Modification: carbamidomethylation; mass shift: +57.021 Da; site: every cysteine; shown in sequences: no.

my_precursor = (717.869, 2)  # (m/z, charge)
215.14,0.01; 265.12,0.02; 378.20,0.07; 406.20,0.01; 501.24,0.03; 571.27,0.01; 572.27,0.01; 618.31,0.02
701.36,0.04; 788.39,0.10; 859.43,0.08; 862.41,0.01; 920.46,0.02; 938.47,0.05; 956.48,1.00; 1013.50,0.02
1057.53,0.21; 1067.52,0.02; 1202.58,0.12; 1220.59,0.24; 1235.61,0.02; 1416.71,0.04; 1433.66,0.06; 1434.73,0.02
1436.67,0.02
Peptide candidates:
* TIYTPASTVYYR, 99%
Modifications: none
Chemical formula: C67H99N15O20
Explained intensity: 87%
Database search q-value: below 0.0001
Observed mass: 1433.723 Da
Fragment annotation: 215.14 = b2, 265.12 = YT internal, 378.20 = b3, 501.24 = y3, 701.36 = y5, 788.39 = y6, 859.43 = y7, 938.47 = y8-H2O, 956.48 = y8, 1057.53 = y9, 1202.58 = y10-H2O, 1220.59 = y10

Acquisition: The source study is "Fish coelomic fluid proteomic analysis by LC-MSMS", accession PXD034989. Proteolytic enzyme: trypsin. Acquisition was done on timsTOF Pro.